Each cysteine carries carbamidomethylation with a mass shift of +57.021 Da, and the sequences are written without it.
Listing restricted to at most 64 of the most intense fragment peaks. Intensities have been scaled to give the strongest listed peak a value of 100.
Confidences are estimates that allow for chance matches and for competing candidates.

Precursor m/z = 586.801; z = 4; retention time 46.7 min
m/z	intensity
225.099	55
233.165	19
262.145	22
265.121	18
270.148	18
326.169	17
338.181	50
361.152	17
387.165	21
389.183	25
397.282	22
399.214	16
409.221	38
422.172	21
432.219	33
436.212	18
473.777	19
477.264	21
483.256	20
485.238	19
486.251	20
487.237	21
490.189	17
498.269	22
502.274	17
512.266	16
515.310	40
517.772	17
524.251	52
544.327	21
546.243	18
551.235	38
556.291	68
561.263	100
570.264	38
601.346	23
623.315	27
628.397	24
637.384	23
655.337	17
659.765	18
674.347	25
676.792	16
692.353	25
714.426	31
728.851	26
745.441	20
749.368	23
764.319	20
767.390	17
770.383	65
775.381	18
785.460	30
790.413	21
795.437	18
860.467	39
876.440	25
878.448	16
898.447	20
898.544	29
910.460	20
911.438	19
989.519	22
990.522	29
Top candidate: MTQEFKPPFHVNTLIEEAGR (probable, 90%)
Backbone bonds with an ion: 7 of 19
Protein match: AP-4 complex subunit mu (AP4M, Q9SB50)
Protein positions: 292-311
Marked peaks:
mz,ion
361.152,b3
432.219,y4
490.189,b4
561.263,y5
674.347,y6
728.851,b12²⁺
770.383,b13-H2O²⁺
790.413,y14²⁺

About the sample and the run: organism=Arabidopsis thaliana. Experimental condition: extract: IgG bead affinity purification, in-gel tryptic digest. The peptides result from digestion with trypsin. MS used: maXis.